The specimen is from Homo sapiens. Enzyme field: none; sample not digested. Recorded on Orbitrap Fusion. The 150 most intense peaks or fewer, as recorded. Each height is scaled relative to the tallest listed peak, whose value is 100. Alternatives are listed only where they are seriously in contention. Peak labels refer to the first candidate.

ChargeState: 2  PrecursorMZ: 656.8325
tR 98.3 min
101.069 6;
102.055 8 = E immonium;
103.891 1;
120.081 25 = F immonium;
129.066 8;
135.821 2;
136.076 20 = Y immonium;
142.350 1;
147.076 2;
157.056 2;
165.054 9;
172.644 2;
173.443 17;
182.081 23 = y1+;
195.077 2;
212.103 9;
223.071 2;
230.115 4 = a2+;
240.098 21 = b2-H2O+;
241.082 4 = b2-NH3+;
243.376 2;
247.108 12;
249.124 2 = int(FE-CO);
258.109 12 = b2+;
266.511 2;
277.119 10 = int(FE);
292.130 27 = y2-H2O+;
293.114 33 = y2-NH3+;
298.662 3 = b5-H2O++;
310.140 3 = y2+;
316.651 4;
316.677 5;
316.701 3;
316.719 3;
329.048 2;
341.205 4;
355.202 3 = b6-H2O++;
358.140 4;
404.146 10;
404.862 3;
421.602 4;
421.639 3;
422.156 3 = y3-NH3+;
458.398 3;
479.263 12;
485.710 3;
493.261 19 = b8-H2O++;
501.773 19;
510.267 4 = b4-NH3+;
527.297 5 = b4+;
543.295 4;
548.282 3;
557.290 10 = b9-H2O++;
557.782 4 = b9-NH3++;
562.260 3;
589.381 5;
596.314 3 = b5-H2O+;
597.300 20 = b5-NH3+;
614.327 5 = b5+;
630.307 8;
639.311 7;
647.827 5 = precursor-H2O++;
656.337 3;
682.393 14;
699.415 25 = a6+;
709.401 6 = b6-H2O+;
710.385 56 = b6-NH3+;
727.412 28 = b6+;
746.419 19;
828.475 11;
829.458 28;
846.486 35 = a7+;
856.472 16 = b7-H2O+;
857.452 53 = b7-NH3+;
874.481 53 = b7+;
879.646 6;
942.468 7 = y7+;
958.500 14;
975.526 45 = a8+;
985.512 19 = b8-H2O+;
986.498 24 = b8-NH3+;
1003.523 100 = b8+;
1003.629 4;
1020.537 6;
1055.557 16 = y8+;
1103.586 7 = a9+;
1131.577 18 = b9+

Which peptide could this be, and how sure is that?
QEIRSLFEQY (very strong, 99%)

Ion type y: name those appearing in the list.
y1, y2, y7 and y8.

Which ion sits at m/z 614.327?
You are looking at b5+ at m/z 614.327, which corresponds to the first 5 residues (QEIRS), charge 1+.

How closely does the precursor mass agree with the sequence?
Compared with the calculated m/z (656.8302), the error amounts to +3.4 ppm.